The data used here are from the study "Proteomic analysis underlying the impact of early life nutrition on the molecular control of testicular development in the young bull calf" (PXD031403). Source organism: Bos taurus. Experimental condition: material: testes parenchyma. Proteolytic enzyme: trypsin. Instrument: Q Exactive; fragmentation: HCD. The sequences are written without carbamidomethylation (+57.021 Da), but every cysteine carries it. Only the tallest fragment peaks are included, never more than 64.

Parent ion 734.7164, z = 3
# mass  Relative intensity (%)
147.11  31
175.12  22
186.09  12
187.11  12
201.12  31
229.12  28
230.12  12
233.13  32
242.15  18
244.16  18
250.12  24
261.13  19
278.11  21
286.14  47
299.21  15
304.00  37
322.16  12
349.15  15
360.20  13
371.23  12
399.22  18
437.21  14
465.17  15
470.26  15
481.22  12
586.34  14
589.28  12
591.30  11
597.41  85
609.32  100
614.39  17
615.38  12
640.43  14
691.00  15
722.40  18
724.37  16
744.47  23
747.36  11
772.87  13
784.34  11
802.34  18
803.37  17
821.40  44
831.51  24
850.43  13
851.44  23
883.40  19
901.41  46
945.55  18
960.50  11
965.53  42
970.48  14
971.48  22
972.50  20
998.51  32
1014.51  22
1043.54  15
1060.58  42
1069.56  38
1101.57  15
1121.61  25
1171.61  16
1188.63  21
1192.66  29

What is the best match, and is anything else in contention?
#1 TNHQGTYVLQDNSFPLLVR 99%

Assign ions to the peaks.
y5 = 597.41; b8 = 901.41; y9 = 1060.58; y7 = 831.51; y6 = 744.47; b9 = 1014.51; y1 = 175.12; y10 = 1188.63; b8-H2O = 883.40; y8 = 945.55; b7 = 802.34; b14++ = 803.37; y10-NH3 = 1171.61; p++ = 1101.57; y5++ = 299.21; y9-NH3 = 1043.54; b4 = 481.22; b7-H2O = 784.34
Another precursor seems to contribute: NYAGVFTDAGLTLK, charge 2, m/z 735.39; its peaks: y1 = 147.11; b2 = 278.11; b3 = 349.15; y9 = 965.53; y11 = 1121.61; y12 = 1192.66